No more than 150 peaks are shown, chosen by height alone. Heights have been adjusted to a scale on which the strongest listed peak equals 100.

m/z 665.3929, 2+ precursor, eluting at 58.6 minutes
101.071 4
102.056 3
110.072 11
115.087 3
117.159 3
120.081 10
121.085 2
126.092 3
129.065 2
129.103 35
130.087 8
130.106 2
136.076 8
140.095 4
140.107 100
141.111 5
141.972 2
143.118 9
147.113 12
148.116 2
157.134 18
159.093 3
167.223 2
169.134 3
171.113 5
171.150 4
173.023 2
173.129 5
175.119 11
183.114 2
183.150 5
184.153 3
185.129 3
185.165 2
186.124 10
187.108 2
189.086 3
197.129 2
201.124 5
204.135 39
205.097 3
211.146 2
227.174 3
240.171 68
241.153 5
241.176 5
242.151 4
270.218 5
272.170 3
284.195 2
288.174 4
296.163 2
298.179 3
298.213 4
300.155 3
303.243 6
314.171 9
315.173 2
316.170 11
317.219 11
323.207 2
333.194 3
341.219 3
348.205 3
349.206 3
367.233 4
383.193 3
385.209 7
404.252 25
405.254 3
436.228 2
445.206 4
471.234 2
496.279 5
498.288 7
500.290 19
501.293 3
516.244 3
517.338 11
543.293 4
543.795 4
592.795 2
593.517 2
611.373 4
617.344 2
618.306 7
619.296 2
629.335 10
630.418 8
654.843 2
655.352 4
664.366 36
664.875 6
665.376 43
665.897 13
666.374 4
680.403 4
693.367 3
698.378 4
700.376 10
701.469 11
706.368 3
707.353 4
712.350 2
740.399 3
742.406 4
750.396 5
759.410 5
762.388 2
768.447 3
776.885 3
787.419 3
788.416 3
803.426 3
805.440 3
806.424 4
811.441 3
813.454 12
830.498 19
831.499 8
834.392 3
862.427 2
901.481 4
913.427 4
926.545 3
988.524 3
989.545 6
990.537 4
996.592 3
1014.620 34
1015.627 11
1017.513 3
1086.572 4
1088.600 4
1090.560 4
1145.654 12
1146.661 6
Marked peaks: 204.135 = y2, 129.103 = y1-H2O, 1014.620 = y9, 404.252 = y4, 830.498 = y8, 500.290 = b3, 157.134 = a1, 147.113 = y1, 1145.654 = y10, 813.454 = b6, 317.219 = y3, 517.338 = y5, 1015.627 = y9+i, 701.469 = y7, 316.170 = b2, 186.124 = y2-H2O, 629.335 = b4, 700.376 = b5, 314.171 = int(EAL), 831.499 = y8+i, 630.418 = y6, 130.087 = y1-NH3, 498.288 = b8-H2O^2, 385.209 = int(K(+56.03)EA), 1146.661 = y10+i, 288.174 = a2, 298.213 = int(ALL), 501.293 = b3+i, 926.545 = b7, 102.056 = imm(E), 405.254 = y4+i, 130.106 = y1-H2O+i, 296.163 = int(EAL-H2O), 187.108 = y2-NH3, 148.116 = y1+i, 315.173 = int(EAL)+i
Peptide call: K(+56.03)MK(+56.03)EALLSIGK (prob. 85%)
Chemical formula: C60H108N14O17S | Calculated mass: 1328.7738 Da | Bond coverage: 10 of 10 | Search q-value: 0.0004 | Source protein: Protein FAM136A (FAM136A, Q96C01) | Protein positions: 128-138 | Precursor neutral mass: 1328.771 Da | Stretches of unproven order: none

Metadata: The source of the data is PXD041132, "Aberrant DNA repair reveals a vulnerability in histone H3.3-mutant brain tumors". The material is from Homo sapiens. Proteolysis was carried out with trypsin. Acquired on Q Exactive HF with HCD.